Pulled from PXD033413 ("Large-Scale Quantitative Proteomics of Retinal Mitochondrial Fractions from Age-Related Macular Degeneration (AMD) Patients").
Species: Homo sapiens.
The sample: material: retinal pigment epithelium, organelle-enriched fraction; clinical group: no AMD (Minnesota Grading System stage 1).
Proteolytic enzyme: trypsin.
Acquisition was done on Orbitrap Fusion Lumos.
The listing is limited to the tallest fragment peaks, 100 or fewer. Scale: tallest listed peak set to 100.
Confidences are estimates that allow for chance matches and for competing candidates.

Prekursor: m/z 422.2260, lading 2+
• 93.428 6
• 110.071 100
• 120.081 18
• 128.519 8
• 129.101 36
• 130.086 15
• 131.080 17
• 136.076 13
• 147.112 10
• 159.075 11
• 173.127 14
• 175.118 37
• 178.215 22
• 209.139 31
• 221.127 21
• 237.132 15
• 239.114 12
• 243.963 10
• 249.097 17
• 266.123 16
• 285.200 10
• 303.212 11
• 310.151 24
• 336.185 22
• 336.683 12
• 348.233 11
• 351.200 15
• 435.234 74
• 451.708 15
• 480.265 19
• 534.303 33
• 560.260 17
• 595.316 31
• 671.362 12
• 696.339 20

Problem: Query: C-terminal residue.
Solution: The residue is arginine (R).

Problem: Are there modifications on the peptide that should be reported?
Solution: No modifications to list.

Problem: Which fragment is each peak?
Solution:
y1: 175.118
y3: 435.234
y4: 534.303
y5: 671.362
y5^2+: 336.185
b3: 310.151
internal-HV-CO: 209.139
internal-HV: 237.132
internal-TH: 239.114
imm H: 110.071
imm Y: 136.076

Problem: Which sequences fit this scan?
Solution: ATHVPYR
Confidence: 90%